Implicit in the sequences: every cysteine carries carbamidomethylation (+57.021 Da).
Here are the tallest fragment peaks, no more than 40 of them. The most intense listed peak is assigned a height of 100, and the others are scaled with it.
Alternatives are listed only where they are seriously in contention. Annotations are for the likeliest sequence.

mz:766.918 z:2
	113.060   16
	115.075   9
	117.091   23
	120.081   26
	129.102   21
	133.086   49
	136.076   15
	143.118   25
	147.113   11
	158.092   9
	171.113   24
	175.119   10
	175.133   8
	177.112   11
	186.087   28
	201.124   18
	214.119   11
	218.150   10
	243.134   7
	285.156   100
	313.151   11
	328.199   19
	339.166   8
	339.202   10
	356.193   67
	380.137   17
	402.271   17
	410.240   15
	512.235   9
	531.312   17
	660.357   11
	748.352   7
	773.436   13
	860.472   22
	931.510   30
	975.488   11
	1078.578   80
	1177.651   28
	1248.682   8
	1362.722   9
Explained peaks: 147.113 is y1 +K, 218.150 is y2 +A, 402.271 is y4 +AL, 531.312 is y5 +E, 660.357 is y6 +E, 773.436 is y7 +I, 860.472 is y8 +S, 931.510 is y9 +A, 1078.578 is y10 +F, 1177.651 is y11 +V, 1248.682 is y12 +A, 1362.722 is y13 +N, 171.113 is b2 +AV, 285.156 is b3 +N, 356.193 is b4 +A, 129.102 is y1-H2O, 201.124 is y2-NH3, 339.166 is b4-NH3, 143.118 is a2, 328.199 is a4, 158.092 is int NA-CO, 186.087 is int NA, 214.119 is int VN, 243.134 is int IE, 120.081 is immonium F
Top hit: AVNAVFASIEEALAK
Posterior probability: 99%
Molecular formula: C69H113N17O22; Matched intensity: 74%; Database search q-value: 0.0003

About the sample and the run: The proteins were cleaved with trypsin. Data were collected with HCD fragmentation on Orbitrap Exploris 480.